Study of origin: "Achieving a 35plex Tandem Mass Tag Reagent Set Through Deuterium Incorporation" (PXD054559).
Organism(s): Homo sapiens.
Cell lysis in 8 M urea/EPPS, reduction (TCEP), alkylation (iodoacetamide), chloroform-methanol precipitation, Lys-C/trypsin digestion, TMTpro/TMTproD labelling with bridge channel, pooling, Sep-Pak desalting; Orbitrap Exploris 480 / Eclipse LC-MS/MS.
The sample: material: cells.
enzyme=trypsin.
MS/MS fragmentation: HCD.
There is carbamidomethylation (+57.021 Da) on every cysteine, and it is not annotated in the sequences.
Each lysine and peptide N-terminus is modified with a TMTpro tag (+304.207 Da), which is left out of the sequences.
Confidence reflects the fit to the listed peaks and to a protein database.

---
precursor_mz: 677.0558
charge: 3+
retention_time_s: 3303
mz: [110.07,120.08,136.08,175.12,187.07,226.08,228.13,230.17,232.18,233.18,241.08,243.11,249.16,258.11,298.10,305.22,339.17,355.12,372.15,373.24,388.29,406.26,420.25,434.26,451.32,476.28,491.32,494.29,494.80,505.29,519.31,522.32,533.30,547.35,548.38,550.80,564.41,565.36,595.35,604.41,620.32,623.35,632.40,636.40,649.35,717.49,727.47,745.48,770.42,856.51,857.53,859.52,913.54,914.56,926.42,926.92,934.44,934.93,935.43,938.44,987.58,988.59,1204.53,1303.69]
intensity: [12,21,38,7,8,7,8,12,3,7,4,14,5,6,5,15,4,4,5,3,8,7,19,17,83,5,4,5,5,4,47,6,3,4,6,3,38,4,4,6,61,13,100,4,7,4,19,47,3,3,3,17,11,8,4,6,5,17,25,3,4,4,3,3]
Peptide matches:
1) DVIINQEGEYIK (firm, 99%)
Mass error: +3.3 ppm
Intensity explained: 59%
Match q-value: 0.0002
Protein match: Echinoderm microtubule-associated protein-like 4 (EML4, Q9HC35)
Observed mass: 2028.146 Da
Order not fixed by the main ion series: none
Peak identities: {"b3": 632.40, "y1": 451.32, "b4": 745.48, "b2": 519.31, "y2": 564.41, "imm Y": 136.08, "y3": 727.47, "b1": 420.25, "b5": 859.52, "tag ion": 305.22, "internal NQ": 243.11, "y5": 913.54, "internal EG": 187.07, "internal IN": 228.13, "internal QE": 258.11, "internal NQE": 372.15, "b6 isotope": 988.59, "a2": 491.32, "a4": 717.49, "b6": 987.58, "y4": 856.51}